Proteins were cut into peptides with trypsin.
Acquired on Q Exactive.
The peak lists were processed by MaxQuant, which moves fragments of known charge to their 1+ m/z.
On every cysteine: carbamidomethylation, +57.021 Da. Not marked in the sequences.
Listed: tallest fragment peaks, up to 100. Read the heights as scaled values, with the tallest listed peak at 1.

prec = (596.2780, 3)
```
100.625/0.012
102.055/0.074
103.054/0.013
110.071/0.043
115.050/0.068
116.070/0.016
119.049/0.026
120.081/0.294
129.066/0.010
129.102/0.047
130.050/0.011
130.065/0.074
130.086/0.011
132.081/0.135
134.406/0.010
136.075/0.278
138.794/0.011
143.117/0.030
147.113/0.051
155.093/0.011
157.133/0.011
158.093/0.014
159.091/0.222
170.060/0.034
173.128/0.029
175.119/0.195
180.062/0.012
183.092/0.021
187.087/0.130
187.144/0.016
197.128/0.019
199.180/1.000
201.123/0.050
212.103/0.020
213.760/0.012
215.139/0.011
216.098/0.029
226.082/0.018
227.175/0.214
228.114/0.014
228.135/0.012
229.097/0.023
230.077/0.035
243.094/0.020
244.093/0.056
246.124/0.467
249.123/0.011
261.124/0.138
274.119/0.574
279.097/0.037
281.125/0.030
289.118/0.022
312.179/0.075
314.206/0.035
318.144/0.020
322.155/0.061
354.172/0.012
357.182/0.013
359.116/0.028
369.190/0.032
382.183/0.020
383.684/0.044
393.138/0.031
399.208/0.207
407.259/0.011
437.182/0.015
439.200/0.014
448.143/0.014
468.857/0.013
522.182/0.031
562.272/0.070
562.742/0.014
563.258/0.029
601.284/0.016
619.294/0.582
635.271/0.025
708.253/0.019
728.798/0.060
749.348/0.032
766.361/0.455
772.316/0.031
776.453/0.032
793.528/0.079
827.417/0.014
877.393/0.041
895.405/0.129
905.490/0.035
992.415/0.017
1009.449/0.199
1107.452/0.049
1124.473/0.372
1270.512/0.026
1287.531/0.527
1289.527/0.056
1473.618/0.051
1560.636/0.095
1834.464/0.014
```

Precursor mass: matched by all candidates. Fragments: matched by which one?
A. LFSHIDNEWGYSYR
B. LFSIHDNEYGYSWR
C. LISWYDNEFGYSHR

Answer: C (LISWYDNEFGYSHR). How many b and y ions match? 3 for A, 3 for B and 16 for C.

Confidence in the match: near certain
What each peak is: 199.180 (a2+), 619.294 (y5+), 274.119 (int(SW)), 1287.531 (y10+), 246.124 (int(SW-CO)), 766.361 (y6+), 1124.473 (y9+), 120.081 (imm F), 136.075 (imm Y), 159.091 (imm W), 227.175 (b2+), 399.208 (y3+), 1009.449 (y8+), 175.119 (y1+), 895.405 (y7+), 1560.636 (y12+), 312.179 (y2+), 102.055 (imm E), 562.272 (y4+), 728.798 (y11-NH3++), 244.093 (int(NE)), 1473.618 (y11+), 201.123 (int(IS)), 1107.452 (y9-NH3+), 383.684 (y6++), 110.071 (imm H), 877.393 (y7-H2O+), 279.097 (int(YD)), 230.077 (int(DN)), 314.206 (b3+), 393.138 (int(YDN)), 522.182 (int(YDNE)), 772.316 (y12-NH3++), 216.098 (int(NE-CO)), 173.128 (int(IS-CO)), 1270.512 (y10-NH3+), 635.271 (y10-H2O++), 382.183 (y3-NH3+), 226.082 (int(NE-H2O)), 992.415 (y8-NH3+), 601.284 (y5-H2O+), 437.182 (int(SWY)), 439.200 (y7-H2O++), 562.742 (y9++), 158.093 (y1-NH3+)